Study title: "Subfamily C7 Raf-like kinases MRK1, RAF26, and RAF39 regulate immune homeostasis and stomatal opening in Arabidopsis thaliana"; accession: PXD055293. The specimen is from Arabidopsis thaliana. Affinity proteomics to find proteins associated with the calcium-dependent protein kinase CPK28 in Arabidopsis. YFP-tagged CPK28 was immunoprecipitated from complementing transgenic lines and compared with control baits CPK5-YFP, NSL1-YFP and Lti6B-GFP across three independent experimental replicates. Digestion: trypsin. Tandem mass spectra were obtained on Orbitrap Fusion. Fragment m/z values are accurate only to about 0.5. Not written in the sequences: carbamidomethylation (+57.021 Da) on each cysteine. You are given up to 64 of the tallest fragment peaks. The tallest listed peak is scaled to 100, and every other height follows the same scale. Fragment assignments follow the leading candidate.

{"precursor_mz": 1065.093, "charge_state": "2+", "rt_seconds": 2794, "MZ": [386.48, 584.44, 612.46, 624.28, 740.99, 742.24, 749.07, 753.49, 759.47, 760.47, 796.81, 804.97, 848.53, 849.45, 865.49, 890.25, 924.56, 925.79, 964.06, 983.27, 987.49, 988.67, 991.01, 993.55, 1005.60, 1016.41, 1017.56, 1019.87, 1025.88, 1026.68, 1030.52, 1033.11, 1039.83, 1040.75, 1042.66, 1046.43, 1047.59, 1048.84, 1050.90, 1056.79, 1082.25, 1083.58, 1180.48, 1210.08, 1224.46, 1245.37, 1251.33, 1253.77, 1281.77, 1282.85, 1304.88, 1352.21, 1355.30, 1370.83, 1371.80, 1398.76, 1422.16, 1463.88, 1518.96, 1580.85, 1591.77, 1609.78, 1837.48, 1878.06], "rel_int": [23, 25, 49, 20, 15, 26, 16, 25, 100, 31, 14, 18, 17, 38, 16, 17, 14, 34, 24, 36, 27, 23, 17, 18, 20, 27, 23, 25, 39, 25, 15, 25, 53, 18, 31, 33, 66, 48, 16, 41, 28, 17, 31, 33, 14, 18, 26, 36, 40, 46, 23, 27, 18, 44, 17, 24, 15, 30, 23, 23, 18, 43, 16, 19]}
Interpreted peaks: a5 (584.44), b5 (612.46), b6 (759.47), b6+i (760.47), b15(2+) (804.97), y8 (848.53), b10 (1083.58), b12 (1281.77), y14 (1370.83), y14+i (1371.80)
What it could be:
1. NRDLIFPGGIVVNNVSSSIK (0.90)
Modified residues: none | Monoisotopic mass: 2128.1641 Da | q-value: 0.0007 | Observed mass: 2128.171 Da